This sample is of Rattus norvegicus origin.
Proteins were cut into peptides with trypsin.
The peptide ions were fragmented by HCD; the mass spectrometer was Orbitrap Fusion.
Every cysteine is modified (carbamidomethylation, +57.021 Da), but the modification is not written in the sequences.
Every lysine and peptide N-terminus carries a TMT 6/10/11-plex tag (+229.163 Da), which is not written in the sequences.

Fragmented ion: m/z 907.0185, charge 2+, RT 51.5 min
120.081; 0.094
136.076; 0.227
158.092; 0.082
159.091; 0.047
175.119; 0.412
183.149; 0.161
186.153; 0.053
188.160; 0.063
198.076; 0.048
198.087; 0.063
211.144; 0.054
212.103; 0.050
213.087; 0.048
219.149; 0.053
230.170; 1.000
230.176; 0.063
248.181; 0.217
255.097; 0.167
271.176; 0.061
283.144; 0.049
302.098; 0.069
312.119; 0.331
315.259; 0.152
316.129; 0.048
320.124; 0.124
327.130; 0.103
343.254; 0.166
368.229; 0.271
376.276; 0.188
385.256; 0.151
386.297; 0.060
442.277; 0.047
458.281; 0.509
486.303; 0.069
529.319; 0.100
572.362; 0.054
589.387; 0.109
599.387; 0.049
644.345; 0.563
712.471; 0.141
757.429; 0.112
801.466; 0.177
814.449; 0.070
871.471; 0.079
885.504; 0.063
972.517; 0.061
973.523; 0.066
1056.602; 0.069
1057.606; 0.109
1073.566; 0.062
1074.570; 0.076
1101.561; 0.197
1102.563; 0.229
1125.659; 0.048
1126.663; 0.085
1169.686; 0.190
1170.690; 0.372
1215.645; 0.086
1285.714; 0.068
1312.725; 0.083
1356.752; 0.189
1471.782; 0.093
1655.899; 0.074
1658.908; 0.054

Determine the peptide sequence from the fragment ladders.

The precursor ion at m/z 907.0185 carries charge 2+, so its neutral mass is 1812.022 Da.

Starting from water plus a proton (19.018), the y series reads from the C-terminus:
y1 175.119: +156.101 = R
y3 385.256: +210.137 = a gap that could be L/I + P
y4 486.303: +101.047 = T
y5 599.387: +113.084 = L/I
y6 712.471: +113.084 = L/I
y 1056.602: +344.131 = a stretch of undetermined residues
y 1169.686: +113.084 = L/I
Beyond the last y ion, up to the whole peptide (MH+): 643.34 = a stretch of undetermined residues

b ladder from the N-terminus, baseline proton = 1.007:
b1 343.254: +342.247 = L/I with the terminal +229.16
b2 458.281: +115.027 = D
b3 529.319: +71.038 = A
b4 644.345: +115.026 = D
b5 757.429: +113.084 = L/I
b6 814.449: +57.020 = G
b7 871.471: +57.022 = G
b8 972.517: +101.046 = T
b9 1101.561: +129.044 = E

Partial sequence: LDADLGGTELLT[gap 210.137]R. I and L are not distinguished.

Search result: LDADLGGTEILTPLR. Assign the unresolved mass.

210.137 = PL (calculated 210.137)
Its calculated mass is 1812.020 Da, and the precursor gives 1812.022.

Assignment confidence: 99%
Fragment ions:
cleaved tag: 230.17
b4+: 644.35
b2+: 458.28
y1+: 175.12
y3-NH3+: 368.23
b9+ iso1: 1102.56
b9+: 1101.56
y11+: 1169.69
b1+: 343.25
a1+: 315.26
y3+: 385.26
y6+: 712.47
b5+: 757.43
b3+: 529.32
y1-NH3+: 158.09
b7+: 871.47
a9+ iso1: 1074.57
b6+: 814.45
y10+: 1056.60
y4+: 486.30
internal-DAD: 302.10
b8+ iso1: 973.52
a9+: 1073.57
b8+: 972.52
y2-NH3+: 271.18
y5+: 599.39